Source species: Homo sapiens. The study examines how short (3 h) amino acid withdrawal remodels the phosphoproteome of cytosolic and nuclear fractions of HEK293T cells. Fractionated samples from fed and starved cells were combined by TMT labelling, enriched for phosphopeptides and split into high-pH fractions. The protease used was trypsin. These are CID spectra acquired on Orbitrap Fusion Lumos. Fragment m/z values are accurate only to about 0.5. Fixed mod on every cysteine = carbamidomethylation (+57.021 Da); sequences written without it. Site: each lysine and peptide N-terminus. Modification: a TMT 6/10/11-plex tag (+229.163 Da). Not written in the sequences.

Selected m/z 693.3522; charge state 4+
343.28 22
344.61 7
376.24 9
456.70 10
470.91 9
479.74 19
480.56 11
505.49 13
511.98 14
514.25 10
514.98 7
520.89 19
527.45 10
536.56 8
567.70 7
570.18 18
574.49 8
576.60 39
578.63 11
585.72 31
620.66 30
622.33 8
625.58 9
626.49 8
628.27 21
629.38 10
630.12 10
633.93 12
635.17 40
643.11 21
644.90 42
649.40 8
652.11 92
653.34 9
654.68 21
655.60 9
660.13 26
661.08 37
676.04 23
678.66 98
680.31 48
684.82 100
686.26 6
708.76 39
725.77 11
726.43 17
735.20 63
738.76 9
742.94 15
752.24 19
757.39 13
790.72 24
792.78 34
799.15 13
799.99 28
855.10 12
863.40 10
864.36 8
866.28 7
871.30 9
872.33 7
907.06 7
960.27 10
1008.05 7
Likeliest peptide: IPSTENSSQEISVEERT[+79.9663]PTK [low, 60%]; else IPSTENSSQEISVEERTPT[+79.9663]K [very low, 25%]; else IPSTENSSQEIS[+79.9663]VEERTPTK [very low, 5%]
Same sequence; the site is what is uncertain.
Protein match: Msx2-interacting protein (SPEN, Q96T58)
Location: 2405-2424
Annotated peaks for the first candidate:
* 343.28 = b1+
* 376.24 = y1+
* 520.89 = y6++
* 527.45 = b3+
* 536.56 = y7-H3PO4++
* 574.49 = y3+
* 635.17 = y8++
* 652.11 = b10++
* 678.66 = y9++
* 686.26 = y10-H3PO4++
* 708.76 = b11++
* 735.20 = y10++
* 752.24 = b12++
* 757.39 = b5+
* 863.40 = y12++
* 866.28 = b14++
* 871.30 = b6+
* 907.06 = y13++